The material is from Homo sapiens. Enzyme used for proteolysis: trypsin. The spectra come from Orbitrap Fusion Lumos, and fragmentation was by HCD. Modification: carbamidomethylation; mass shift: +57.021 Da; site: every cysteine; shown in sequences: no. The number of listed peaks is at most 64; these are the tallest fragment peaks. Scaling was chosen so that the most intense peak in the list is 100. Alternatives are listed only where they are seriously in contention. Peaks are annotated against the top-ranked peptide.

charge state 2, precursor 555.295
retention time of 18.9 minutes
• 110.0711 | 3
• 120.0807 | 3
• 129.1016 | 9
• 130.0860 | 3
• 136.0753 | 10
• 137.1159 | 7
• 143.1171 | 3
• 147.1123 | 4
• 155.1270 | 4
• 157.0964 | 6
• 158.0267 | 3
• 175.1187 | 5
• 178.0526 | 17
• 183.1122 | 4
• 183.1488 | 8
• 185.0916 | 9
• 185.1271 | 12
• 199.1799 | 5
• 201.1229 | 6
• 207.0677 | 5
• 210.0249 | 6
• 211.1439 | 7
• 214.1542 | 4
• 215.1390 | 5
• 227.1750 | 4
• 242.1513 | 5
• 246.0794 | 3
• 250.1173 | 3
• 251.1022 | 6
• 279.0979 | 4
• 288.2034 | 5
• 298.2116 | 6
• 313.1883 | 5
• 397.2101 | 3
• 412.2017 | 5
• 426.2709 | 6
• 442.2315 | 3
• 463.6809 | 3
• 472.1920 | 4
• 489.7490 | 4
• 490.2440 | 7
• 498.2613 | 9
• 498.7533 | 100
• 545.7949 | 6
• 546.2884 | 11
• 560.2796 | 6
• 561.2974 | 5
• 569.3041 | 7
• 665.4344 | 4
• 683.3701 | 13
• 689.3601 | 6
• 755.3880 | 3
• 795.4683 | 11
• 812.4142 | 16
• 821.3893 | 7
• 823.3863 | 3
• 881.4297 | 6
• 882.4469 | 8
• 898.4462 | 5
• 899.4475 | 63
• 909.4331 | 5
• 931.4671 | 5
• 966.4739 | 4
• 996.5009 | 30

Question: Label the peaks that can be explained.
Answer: y8++ = 498.7533, y7 = 899.4475, y8 = 996.5009, y6 = 812.4142, y5 = 683.3701, y1 = 185.1271, parent-H2O++ = 546.2884, int PS = 185.0916, a2 = 183.1488, b2 = 211.1439, y8-NH3++ = 490.2440, int PS-CO = 157.0964, y2 = 298.2116, y3 = 426.2709, y7-H2O = 881.4297, int QL = 242.1513, int QL-CO = 214.1542, y8-H2O++ = 489.7490

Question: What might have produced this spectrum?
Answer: IPSEQEQLR[Label:13C(6)15N(4)], probability 99%